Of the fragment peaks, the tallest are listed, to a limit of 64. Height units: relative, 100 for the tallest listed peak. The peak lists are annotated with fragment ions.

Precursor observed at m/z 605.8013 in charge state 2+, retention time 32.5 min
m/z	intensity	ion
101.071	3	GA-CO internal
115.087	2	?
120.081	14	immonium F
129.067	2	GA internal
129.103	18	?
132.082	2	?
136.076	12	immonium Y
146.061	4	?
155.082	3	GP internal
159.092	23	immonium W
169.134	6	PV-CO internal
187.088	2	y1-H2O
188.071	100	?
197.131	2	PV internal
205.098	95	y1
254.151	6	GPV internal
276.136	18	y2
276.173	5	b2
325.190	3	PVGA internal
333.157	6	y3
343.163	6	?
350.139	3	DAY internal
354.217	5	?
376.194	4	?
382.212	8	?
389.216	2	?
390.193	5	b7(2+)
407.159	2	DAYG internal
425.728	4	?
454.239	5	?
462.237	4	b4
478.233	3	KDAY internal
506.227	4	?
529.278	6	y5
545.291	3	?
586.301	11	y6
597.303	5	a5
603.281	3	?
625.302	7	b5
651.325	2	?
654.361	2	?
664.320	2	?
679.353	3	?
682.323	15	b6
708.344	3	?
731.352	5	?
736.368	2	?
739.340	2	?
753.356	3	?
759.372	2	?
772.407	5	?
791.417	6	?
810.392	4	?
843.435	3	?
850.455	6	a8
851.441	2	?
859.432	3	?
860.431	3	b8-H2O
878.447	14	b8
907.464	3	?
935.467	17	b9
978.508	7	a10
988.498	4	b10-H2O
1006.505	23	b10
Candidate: FKDAYGPVGAW, very high
PTMs: none
Molecular formula: C59H79N13O15
Calculated monoisotopic mass: 1209.5819 Da
Backbone bonds with an ion: 8 of 10
Observed mass: 1209.588 Da
Peptide ends: one end was not made by the enzyme

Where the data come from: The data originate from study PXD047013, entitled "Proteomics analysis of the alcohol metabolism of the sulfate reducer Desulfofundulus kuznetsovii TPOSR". The sample was sourced from Desulfofundulus sp. TPOSR. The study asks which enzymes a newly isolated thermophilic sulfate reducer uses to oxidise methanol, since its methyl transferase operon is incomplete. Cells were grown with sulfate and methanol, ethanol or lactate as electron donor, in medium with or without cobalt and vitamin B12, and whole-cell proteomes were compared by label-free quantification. Sample details: strain: TPOSR (DSM 110707); genome: GCF_011393055.1; material: cells; treatment: lactate (20 mM) as electron donor; time: mid-exponential phase. The proteins had been digested by trypsin. These are HCD spectra acquired on Orbitrap Exploris 480.